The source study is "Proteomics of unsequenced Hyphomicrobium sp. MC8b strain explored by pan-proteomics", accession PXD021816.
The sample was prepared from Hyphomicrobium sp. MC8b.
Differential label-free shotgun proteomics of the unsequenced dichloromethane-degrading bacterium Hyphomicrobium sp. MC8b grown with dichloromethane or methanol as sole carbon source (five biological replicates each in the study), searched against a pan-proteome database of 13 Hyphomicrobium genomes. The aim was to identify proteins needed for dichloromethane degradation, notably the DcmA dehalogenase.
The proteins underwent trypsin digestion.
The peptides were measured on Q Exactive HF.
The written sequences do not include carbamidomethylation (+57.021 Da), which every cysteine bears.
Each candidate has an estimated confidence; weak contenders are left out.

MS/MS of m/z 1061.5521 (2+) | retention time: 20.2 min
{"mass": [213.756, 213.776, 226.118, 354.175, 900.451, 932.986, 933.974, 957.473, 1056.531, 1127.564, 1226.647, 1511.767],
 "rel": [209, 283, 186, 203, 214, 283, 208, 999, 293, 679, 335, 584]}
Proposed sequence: EKPQQGEVVAVGPGARDEAGK, probable
Formula: C89H148N28O32
Theoretical neutral mass: 2121.0814 Da
Precursor error: +3.9 ppm
Observed mass: 2121.090 Da
Assigned peaks: 957.473 (y_10) | 1127.564 (y_12) | 1511.767 (y_16) | 1226.647 (y_13) | 1056.531 (y_11) | 932.986 (y_19(2+)) | 900.451 (y_9) | 354.175 (internal-PQQ) | 226.118 (internal-PQ)